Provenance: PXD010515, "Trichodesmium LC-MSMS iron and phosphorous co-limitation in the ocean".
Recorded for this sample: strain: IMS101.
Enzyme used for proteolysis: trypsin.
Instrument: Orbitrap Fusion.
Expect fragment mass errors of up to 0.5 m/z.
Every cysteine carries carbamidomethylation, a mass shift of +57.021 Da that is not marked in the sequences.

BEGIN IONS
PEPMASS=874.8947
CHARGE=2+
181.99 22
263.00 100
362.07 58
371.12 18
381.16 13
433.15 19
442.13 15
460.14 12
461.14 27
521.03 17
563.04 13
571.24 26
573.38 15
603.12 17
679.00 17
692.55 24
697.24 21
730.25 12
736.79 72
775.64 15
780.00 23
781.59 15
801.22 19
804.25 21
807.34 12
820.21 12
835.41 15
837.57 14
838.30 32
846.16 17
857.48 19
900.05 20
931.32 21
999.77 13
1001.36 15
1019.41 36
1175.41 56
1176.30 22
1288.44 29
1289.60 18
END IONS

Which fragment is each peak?
371.12 is y(3) +SHK, 442.13 is y(4) +A, 571.24 is y(5) +E, 801.22 is y(7) +DD, 1019.41 is y(9) +SM, 1175.41 is y(11) +GV, 1288.44 is y(12) +L, 263.00 is b(2) +DM[+15.9949], 362.07 is b(3) +V, 461.14 is b(4) +V, 730.25 is b(7) +LGV, 1001.36 is y(9)-18, 433.15 is a(4), 1176.30 is y(11) M+1, 1289.60 is y(12) M+1

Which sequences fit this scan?
- DM[+15.9949]VVLGVSMDDEASHK [0.99]

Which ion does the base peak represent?
The peak at m/z 263.00 is assigned to b(2), which represents the first 2 residues (DM), charge 1+.